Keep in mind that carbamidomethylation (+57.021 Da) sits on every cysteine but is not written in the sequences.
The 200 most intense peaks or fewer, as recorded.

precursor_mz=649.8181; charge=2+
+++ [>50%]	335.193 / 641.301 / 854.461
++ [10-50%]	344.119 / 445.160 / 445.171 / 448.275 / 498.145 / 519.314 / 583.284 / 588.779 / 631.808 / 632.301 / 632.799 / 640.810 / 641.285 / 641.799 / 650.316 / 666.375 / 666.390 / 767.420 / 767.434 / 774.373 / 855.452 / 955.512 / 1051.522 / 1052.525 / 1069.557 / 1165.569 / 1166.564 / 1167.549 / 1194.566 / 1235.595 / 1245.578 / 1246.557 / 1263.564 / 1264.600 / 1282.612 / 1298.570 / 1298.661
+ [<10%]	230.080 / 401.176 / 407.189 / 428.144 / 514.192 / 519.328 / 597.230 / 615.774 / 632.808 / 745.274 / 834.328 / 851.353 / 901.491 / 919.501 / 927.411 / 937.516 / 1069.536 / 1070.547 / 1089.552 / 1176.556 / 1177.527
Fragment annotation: y3 at 335.193, y4 at 448.275, y5 at 519.314, y6 at 666.375, y7 at 767.434, y8 at 854.461, y9 at 955.512, y10 at 1069.557, b2 at 230.080, b3 at 344.119, b4 at 445.171, b8 at 851.353, y9-H2O at 937.516, y10-H2O at 1051.522, y10-NH3 at 1052.525, y11-NH3 at 1167.549, b4-NH3 at 428.144, b5-H2O at 514.192, b8-NH3 at 834.328, p-H2O++ at 640.810, p-NH3++ at 641.301, p-NH3++ iso1 at 641.799
Top candidate: NDNTSTFAITSK, high
PTMs: none
Elemental formula: C54H87N15O22
Precursor error: +5.1 ppm
Explained intensity: 51%
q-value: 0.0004
From protein: Tail fiber protein (A0A6M4BD05)
Residues the ladder does not order: N1-D2, T10-K12

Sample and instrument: The protein sample was treated with trypsin for digestion. Data were collected on timsTOF HT.